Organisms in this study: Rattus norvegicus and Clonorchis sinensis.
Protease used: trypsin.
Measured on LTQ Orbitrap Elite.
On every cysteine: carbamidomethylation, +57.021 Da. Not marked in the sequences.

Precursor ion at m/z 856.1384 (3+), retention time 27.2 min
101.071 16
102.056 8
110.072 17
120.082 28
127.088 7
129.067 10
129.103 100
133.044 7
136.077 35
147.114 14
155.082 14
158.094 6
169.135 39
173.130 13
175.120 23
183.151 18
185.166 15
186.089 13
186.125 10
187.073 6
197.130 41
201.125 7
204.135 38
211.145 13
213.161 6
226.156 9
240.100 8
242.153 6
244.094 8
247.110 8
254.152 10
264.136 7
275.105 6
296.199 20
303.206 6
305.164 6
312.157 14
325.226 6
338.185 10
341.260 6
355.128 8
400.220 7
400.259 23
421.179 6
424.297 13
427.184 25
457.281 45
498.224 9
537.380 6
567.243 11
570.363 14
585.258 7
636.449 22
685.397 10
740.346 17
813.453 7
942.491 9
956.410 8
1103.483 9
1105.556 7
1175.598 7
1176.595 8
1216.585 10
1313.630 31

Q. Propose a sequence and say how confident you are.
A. VLKPVVPVDDASIQYEQDIGPVGK (99%)

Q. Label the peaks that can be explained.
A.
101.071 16 Imm-Q
102.056 8 Imm-E
110.072 17 ?
120.082 28 ?
127.088 7 ?
129.067 10 ?
129.103 100 y1-H2O+
133.044 7 ?
136.077 35 Imm-Y
147.114 14 y1+
155.082 14 ?
158.094 6 ?
169.135 39 ?
173.130 13 ?
175.120 23 ?
183.151 18 ?
185.166 15 a2+
186.089 13 ?
186.125 10 y2-H2O+
187.073 6 ?
197.130 41 ?
201.125 7 ?
204.135 38 y2+
211.145 13 b4-NH3++
213.161 6 b2+
226.156 9 ?
240.100 8 ?
242.153 6 ?
244.094 8 ?
247.110 8 ?
254.152 10 int(GPV)
264.136 7 ?
275.105 6 ?
296.199 20 int(PVV)
303.206 6 y3+
305.164 6 ?
312.157 14 int(PVD)
325.226 6 int(KPV)
338.185 10 ?
341.260 6 b3+
355.128 8 ?
400.220 7 int(ASIQ)
400.259 23 y4+
421.179 6 ?
424.297 13 int(KPVV)
427.184 25 int(PVDD)
457.281 45 y5+
498.224 9 int(PVDDA)
537.380 6 b5+
567.243 11 ?
570.363 14 y6+
585.258 7 int(PVDDAS)
636.449 22 b6+
685.397 10 y7+
740.346 17 ?
813.453 7 y8+
942.491 9 y9+
956.410 8 ?
1103.483 9 ?
1105.556 7 y10+
1175.598 7 ?
1176.595 8 ?
1216.585 10 y11-NH3+
1313.630 31 ?

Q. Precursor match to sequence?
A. Since the calculated m/z is 856.1303, the error works out to +9.5 ppm.

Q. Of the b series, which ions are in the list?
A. b2, b3, b5 and b6.

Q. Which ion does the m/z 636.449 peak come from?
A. mz=636.449; ion=b6+; description=the first 6 residues (VLKPVV), charge 1+